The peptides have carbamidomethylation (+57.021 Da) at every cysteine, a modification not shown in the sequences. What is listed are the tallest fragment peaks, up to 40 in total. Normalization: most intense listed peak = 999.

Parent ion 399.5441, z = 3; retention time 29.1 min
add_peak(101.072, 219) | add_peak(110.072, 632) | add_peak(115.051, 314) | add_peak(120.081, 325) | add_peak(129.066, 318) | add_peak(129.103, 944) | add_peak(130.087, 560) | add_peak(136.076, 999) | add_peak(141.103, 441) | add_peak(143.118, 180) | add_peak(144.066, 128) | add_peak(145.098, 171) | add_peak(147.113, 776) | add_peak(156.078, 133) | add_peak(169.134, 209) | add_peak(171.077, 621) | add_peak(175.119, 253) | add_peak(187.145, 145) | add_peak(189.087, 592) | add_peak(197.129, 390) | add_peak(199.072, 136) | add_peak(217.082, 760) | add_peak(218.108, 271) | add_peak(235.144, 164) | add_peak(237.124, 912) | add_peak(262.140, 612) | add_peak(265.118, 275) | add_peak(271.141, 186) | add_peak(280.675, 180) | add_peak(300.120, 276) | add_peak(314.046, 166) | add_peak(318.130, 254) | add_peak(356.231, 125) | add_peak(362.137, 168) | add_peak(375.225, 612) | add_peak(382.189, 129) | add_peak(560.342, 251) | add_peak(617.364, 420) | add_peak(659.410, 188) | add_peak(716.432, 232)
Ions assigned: 129.10: y1-18, 130.09: y1-17, 136.08: immonium Y, 147.11: y1, 189.09: a2, 199.07: b2-18, 217.08: b2, 237.12: TY-28 internal, 262.14: y2, 265.12: TY internal, 300.12: b3-18, 318.13: b3, 356.23: K(gg)L internal, 375.23: y3, 617.36: y4, 716.43: y5
Potential peptides:
- TDTYVK(gg)LDK	firm
Elemental formula: C52H85N13O19; Theoretical neutral mass: 1195.6085 Da; Precursor error: +1.7 ppm; Share of listed intensity explained: 58%; Bond coverage: 7 of 8; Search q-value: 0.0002; Source protein: DNA replication factor Cdt1 (CDT1, Q9H211); Position in protein: 517-525; Species: Homo sapiens; Neutral mass: 1195.610 Da

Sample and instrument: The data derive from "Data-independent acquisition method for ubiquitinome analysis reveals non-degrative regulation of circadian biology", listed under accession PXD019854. The specimen is from Homo sapiens. The protease here was trypsin. Peptides were fragmented with HCD and the spectra were recorded on Q Exactive.